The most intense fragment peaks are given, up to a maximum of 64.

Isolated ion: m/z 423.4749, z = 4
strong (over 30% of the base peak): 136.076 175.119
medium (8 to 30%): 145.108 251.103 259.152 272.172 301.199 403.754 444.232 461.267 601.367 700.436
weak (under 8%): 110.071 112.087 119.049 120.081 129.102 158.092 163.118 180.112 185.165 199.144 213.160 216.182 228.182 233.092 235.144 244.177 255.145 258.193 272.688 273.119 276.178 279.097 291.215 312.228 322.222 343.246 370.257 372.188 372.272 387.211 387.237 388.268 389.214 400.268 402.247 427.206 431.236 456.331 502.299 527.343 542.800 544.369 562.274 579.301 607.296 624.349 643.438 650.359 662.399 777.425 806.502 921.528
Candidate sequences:
  [+144.1021]-NQGYYDYVK[+144.1021]PR [secure]
PTMs: an iTRAQ 4-plex tag on the N-terminus and an iTRAQ 4-plex tag on K9
Chemical formula: C72[13C]6H115N19[15N]2O21
Monoisotopic mass: 1689.8718 Da
Mass error: -0.8 ppm
Intensity explained: 65%
Cleavages seen: 10 of 10
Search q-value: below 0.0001
Protein match: 2-oxoglutarate dehydrogenase complex component E1 (Ogdh, Q60597)
Stretches of unproven order: none
Fragment matches: immonium Y = 136.08, y1 = 175.12, y5²⁺ = 403.75, b3 = 444.23, cleaved tag = 145.11, int(YD-CO) = 251.10, y6²⁺ = 461.27, b1 = 259.15, y2 = 272.17, y4²⁺ = 322.22, y4 = 643.44, a4 = 579.30, b2 = 387.21, y3 = 544.37, y1-NH3 = 158.09, int(YD) = 279.10, y2-NH3 = 255.15, b4 = 607.30, y5 = 806.50, y7²⁺ = 542.80, y6 = 921.53, b3-NH3 = 427.21, int(K[+144.1021]P) = 370.26, y3²⁺ = 272.69, immonium R-NH3 = 112.09, y3-NH3 = 527.34, int(VK[+144.1021]) = 372.27, int(DYVK[+144.1021]) = 650.36

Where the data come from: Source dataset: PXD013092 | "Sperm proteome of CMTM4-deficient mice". Sample organism: Mus musculus. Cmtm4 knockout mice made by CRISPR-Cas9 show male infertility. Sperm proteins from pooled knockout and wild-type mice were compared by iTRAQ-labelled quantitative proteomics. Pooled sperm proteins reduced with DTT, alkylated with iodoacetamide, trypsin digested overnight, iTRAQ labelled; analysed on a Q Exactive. Recorded for this sample: material: sperm; itraq mix: Cmtm4 knockout and wild type. Enzyme used for proteolysis: trypsin. Measurements were performed with Q Exactive as the instrument.